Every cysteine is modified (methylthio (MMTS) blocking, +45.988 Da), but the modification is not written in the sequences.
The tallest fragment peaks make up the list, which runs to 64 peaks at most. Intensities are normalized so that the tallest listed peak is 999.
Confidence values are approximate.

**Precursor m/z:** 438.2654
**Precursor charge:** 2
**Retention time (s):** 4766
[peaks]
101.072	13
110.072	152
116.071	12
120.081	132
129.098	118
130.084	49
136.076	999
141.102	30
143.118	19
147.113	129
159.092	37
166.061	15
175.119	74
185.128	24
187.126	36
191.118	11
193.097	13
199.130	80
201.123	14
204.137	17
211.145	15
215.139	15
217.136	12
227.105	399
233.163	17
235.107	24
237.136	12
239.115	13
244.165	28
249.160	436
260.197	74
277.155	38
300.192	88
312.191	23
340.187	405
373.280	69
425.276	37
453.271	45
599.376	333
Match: YLPEIIK
Probability correct: 80%
Competing matches: something unlisted, probability 20%
Fragment annotation:
136.076 Y immonium
147.113 y1
211.145 LP internal
249.160 a2
260.197 y2
277.155 b2
300.192 y5(2+)
340.187 LPE internal
373.280 y3
453.271 LPEI internal
599.376 y5

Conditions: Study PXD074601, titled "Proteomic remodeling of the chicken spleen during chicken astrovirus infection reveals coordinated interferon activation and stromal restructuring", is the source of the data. Sample source (organism): Gallus gallus. Digestion protease: trypsin. For these measurements the instrument was Q Exactive.